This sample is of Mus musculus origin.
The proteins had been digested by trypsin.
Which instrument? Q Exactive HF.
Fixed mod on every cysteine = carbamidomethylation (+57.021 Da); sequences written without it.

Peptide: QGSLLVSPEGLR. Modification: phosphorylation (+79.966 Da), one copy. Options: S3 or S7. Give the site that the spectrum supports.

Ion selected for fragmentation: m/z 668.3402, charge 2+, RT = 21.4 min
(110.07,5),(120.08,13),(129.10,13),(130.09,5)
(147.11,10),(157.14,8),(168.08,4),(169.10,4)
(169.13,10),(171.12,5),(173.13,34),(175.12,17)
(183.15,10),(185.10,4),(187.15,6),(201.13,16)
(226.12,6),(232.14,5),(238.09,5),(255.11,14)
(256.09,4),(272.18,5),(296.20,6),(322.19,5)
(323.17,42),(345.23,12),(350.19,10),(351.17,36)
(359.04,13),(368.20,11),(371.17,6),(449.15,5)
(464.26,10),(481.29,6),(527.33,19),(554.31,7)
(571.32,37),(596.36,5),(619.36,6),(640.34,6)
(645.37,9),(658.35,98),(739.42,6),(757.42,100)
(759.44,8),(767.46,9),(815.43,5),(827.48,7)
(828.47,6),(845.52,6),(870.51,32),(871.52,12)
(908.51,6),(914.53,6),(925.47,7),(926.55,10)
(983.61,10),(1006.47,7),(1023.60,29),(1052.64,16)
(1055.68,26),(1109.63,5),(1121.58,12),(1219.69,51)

The fragment evidence, y6 at 658.35, y7 at 757.42 and y8 at 870.51, agrees with S3 but not with S7. Modified at S3: QGS[Phospho]LLVSPEGLR.

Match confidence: high
Fragment annotation: b2-18 (168.08) | b3-98 (255.11) | y3 (345.23) | b4-17 (449.15) | y5 (571.32) | precursor-98(2+) (619.36) | y6-18 (640.34) | y6 (658.35) | y7 (757.42) | y8 (870.51) | y11-98 (1109.63)